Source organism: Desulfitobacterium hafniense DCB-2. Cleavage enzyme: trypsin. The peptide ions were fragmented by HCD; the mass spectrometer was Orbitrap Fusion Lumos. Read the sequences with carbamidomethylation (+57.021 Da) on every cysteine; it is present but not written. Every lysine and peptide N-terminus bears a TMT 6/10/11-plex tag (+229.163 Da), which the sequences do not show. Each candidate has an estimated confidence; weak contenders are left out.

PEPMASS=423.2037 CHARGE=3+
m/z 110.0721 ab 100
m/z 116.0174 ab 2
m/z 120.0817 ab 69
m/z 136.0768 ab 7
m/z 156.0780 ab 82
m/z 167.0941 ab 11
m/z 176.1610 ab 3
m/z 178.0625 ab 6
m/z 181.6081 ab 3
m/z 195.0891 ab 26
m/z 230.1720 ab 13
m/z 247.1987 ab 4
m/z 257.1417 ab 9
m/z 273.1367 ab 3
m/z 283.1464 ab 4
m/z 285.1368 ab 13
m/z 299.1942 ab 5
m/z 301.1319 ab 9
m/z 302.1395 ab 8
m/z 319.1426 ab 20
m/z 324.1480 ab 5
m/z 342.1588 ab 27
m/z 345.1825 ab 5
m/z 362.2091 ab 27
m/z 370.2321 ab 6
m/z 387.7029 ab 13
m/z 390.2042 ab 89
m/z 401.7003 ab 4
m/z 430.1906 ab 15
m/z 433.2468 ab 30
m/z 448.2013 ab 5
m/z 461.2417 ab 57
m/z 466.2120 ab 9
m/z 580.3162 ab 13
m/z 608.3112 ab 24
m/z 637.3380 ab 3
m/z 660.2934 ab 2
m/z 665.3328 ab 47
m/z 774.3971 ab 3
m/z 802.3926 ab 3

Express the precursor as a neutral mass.
1266.589 Da, i.e. (m/z − 1.00728) × 3.

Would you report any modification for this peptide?
Negative.

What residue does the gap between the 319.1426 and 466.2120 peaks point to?
The separation is 147.0694, consistent with phenylalanine (F) at residue mass 147.0684.

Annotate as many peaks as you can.
| m/z | ion |
|---|---|
| 156.0780 | y1 |
| 319.1426 | y2 |
| 466.2120 | y3 |
| 302.1395 | y4++ |
| 660.2934 | y5 |
| 390.2042 | b1 |
| 461.2417 | b2 |
| 608.3112 | b3 |
| 665.3328 | b4 |
| 802.3926 | b5 |
| 401.7003 | b5++ |
| 301.1319 | y2-H2O |
| 448.2013 | y3-H2O |
| 362.2091 | a1 |
| 433.2468 | a2 |
| 580.3162 | a3 |
| 637.3380 | a4 |
| 774.3971 | a5 |
| 167.0941 | internal-GH-CO |
| 195.0891 | internal-GH |
| 257.1417 | internal-HF-CO |
| 285.1368 | internal-HF |
| 342.1588 | internal-FGH |
| 110.0721 | H immonium |
| 120.0817 | F immonium |
| 136.0768 | Y immonium |
| 230.1720 | tag ion |

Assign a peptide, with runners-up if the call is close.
{"CAFGHFYH": "99%"}